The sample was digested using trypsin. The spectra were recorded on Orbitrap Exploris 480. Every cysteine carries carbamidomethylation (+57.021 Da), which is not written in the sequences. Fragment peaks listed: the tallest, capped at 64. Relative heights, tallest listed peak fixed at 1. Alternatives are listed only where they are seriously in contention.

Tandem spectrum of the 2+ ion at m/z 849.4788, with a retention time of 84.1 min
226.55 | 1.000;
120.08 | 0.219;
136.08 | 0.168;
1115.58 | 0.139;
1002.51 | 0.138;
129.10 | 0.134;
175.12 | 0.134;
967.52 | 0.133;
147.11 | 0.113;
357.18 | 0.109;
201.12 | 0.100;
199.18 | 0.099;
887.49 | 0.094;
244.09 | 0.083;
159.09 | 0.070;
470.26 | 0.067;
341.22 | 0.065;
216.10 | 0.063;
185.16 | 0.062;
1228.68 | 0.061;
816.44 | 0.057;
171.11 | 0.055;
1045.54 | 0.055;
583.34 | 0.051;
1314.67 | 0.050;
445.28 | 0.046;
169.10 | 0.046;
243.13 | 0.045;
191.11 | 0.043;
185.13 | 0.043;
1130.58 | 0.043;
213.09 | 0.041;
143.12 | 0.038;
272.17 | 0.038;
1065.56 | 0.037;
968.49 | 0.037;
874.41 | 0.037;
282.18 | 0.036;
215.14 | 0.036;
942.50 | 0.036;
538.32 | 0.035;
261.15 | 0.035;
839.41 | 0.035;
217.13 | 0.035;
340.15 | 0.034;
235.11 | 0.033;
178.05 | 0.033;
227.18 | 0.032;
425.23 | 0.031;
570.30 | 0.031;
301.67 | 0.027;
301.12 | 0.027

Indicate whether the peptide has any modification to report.
No, nothing to report.

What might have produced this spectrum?
* LLNELLDASNGLGAAVK - 99%

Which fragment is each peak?
147.11 (y1), 445.28 (y5), 816.44 (y9), 887.49 (y10), 1002.51 (y11), 1115.58 (y12), 1228.68 (y13), 227.18 (b2), 341.22 (b3), 470.26 (b4), 583.34 (b5), 129.10 (y1-H2O), 1065.56 (b10-H2O), 199.18 (a2)

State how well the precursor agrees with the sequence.
The calculated m/z is 849.4753, so the error is +4.2 ppm.

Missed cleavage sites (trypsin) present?
None.

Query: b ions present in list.
b2, b3, b4 and b5.